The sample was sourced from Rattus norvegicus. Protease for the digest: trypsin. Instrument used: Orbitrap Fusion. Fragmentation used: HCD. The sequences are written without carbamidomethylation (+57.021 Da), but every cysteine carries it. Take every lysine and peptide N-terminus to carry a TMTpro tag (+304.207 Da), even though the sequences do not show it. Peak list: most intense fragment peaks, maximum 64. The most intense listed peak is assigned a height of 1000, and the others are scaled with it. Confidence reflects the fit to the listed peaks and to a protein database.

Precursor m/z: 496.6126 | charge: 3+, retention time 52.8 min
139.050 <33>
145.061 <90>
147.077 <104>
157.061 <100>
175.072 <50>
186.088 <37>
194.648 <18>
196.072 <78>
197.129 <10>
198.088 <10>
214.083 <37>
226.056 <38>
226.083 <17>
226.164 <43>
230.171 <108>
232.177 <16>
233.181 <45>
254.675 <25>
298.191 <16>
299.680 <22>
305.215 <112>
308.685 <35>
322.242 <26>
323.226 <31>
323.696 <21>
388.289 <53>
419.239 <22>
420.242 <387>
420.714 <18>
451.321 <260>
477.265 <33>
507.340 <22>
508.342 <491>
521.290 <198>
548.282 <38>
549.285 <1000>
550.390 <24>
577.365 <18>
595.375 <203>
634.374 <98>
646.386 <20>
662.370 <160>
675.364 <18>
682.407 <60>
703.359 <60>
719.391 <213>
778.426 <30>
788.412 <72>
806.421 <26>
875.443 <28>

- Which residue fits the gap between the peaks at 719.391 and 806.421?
  Spacing 87.030 -> serine (S), residue mass 87.032.

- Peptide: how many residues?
  It has 9 residues.

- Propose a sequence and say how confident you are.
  {"DEIGSSSGK": 0.99}

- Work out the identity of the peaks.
  451.321 y1; 226.164 y1++; 508.342 y2; 254.675 y2++; 595.375 y3; 298.191 y3++; 682.407 y4; 420.242 b1; 549.285 b2; 662.370 b3; 719.391 b4; 806.421 b5; 577.365 y3-H2O; 788.412 b5-H2O; 875.443 b6-H2O; 521.290 a2; 634.374 a3; 778.426 a5; 145.061 GS internal; 147.077 SS-CO internal; 157.061 SS-H2O internal; 175.072 SS internal; 305.215 whole tag

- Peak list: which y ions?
  y1, y2, y3 and y4.

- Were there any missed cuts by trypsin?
  No missed cleavages.

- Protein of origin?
  LysM and putative peptidoglycan-binding domain-containing protein 1 (Lysmd1, Q5HZA4), residues 115 to 123.